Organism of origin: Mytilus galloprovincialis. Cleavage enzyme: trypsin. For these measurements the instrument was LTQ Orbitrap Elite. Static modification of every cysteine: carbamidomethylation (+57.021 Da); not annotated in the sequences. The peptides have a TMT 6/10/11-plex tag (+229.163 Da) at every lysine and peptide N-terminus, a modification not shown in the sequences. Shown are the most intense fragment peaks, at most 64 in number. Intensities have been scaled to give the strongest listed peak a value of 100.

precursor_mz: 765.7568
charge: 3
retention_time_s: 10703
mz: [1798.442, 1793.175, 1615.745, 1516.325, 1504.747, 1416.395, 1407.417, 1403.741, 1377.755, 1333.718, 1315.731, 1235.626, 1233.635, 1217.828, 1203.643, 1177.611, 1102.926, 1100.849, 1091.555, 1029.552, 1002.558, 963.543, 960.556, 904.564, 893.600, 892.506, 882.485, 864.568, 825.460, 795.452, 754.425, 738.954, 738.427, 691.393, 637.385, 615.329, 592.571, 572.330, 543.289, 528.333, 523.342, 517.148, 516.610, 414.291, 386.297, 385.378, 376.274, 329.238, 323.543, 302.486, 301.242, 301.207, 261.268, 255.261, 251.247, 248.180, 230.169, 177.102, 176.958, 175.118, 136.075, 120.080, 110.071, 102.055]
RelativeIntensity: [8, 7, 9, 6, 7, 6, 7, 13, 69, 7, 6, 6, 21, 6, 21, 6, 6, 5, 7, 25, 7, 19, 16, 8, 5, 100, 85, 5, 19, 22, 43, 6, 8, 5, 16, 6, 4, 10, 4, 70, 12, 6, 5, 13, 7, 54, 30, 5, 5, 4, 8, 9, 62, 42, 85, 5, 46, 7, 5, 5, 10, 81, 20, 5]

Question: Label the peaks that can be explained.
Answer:
| m/z | ion |
|---|---|
| 102.06 | immonium E |
| 120.08 | immonium F |
| 230.17 | intact tag |
| 301.21 | b1 |
| 376.27 | y1 |
| 386.30 | a2 |
| 414.29 | b2 |
| 523.34 | y2 |
| 528.33 | b3 |
| 637.39 | y3 |
| 738.43 | y4 |
| 754.43 | b5 |
| 795.45 | y5 |
| 825.46 | b6 |
| 882.49 | b7 |
| 892.51 | y6 |
| 963.54 | y7 |
| 1029.55 | b8 |
| 1233.64 | b10 |
| 1403.74 | b12 |

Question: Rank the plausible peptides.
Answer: AINPEAGFFGVAPGTNFK
Conf.: high, 99%

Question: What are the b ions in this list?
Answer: b1, b2, b3, b5, b6, b7, b8, b10 and b12.